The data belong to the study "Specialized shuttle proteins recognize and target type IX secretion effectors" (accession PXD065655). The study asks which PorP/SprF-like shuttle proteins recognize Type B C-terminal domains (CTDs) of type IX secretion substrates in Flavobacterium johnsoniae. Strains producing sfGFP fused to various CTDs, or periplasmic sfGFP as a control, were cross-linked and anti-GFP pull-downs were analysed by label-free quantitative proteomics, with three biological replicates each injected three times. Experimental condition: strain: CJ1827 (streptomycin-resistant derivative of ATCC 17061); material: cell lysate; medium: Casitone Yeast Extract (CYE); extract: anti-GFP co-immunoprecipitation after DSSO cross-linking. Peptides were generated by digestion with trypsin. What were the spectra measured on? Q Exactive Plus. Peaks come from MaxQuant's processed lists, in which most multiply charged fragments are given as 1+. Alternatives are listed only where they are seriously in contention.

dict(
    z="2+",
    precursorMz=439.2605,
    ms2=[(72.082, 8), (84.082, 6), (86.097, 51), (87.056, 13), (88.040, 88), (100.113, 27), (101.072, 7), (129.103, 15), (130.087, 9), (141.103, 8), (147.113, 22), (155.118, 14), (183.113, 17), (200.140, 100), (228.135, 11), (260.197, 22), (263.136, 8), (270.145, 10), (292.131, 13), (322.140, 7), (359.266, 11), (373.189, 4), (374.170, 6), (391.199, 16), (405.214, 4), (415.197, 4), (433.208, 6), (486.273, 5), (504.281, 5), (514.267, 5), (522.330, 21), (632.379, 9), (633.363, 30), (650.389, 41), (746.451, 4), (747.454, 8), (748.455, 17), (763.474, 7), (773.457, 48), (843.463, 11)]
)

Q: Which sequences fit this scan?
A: NIQYVLK (confidence 0.99)

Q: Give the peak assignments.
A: 147.113: y1, 260.197: y2, 359.266: y3, 522.330: y4, 650.389: y5, 763.474: y6, 228.135: b2, 129.103: y1-H2O, 130.087: y1-NH3, 633.363: y5-NH3, 746.451: y6-NH3, 87.056: a1, 200.140: a2, 292.131: internal QY, 391.199: internal QYV, 405.214: internal IQY, 504.281: internal IQYV, 72.082: V immonium, 84.082: K-NH3 immonium, 86.097: L/I immonium, 101.072: Q immonium

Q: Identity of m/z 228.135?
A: m/z 228.135 is assigned as b2, that is, the first 2 residues (NI), charge 1+.

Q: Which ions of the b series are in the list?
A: b2.

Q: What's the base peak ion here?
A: It is a2 at m/z 200.140: the first 2 residues (NI), charge 1+, minus CO.